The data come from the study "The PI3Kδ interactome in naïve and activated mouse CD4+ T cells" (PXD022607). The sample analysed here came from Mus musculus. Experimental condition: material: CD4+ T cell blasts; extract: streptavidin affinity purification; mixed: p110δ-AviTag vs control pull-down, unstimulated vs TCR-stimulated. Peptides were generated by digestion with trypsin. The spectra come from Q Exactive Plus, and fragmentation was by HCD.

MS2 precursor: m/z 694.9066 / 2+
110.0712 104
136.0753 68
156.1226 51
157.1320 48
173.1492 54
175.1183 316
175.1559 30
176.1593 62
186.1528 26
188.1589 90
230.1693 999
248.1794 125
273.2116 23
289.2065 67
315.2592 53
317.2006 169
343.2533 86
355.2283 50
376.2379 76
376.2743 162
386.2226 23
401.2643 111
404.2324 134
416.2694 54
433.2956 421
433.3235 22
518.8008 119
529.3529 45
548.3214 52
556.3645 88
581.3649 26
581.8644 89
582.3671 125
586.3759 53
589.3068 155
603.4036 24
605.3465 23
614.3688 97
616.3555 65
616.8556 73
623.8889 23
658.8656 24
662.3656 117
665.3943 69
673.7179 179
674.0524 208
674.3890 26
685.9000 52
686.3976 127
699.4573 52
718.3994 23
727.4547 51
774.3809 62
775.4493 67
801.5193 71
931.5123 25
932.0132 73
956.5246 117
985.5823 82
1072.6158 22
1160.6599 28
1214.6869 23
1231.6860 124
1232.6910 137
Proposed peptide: (tmt)-SSPLLGGN(deam)GK(tmt) (prob. 99%)
PTMs: a TMT 6/10/11-plex tag on the N-terminus, deamidation on N8 and a TMT 6/10/11-plex tag on K10; Elemental formula: C55[13C]8H107N13[15N]2O19; Theoretical neutral mass: 1387.8077 Da; Share of listed intensity explained: 48%; Bonds covered: 8 of 9; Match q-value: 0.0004
Fragment matches: [(230.1693, "cleaved tag"), (289.2065, "a1"), (317.2006, "b1"), (376.2379, "a2"), (376.2743, "y1"), (386.2226, "b2-18"), (404.2324, "b2"), (416.2694, "y2-17"), (433.2956, "y2"), (548.3214, "y3"), (586.3759, "a4"), (605.3465, "y4"), (614.3688, "b4"), (662.3656, "y5"), (685.9000, "parent-18^2+"), (686.3976, "parent-17^2+"), (699.4573, "a5"), (727.4547, "b5"), (775.4493, "y6"), (956.5246, "b8"), (985.5823, "y8"), (1072.6158, "y9")]